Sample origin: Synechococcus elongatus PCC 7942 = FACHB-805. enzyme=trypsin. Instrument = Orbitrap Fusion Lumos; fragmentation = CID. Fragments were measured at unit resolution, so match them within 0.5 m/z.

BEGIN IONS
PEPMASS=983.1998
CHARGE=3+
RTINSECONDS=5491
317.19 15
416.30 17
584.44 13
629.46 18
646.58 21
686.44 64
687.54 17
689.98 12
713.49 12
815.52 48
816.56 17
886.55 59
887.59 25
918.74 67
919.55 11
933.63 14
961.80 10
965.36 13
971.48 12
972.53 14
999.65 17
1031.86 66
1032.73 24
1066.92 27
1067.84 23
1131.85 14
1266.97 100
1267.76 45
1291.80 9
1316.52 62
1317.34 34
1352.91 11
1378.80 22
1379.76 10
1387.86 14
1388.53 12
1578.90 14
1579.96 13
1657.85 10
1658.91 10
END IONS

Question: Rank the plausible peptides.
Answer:
1) (+229.16)-QLIEGYGM(+15.99)QLSIQELIAEGNVVAAR, confident, 99%

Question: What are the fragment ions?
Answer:
317.19,y(3)
416.30,y(4)
629.46,y(6)
686.44,y(7)
815.52,y(8)
886.55,y(9)
999.65,y(10)
584.44,b(3)
713.49,b(4)
933.63,b(6)
1378.80,b(10)
689.98,b(10)++
1578.90,b(12)
918.74,b(14)++
1031.86,b(16)++
1131.85,b(18)++
1266.97,b(21)++
1316.52,b(22)++
972.53,b(7)-H2O
687.54,y(7) iso1
816.56,y(8) iso1
887.59,y(9) iso1
1379.76,b(10) iso1
1579.96,b(12) iso1

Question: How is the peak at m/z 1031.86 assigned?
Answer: The peak at m/z 1031.86 belongs to b(16)++, i.e. the first 16 residues (QLIEGYGMQLSIQELI), charge 2+.

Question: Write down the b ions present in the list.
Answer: b3, b4, b6, b10, b12, b14, b16, b18, b21 and b22.

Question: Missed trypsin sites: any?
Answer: None were missed.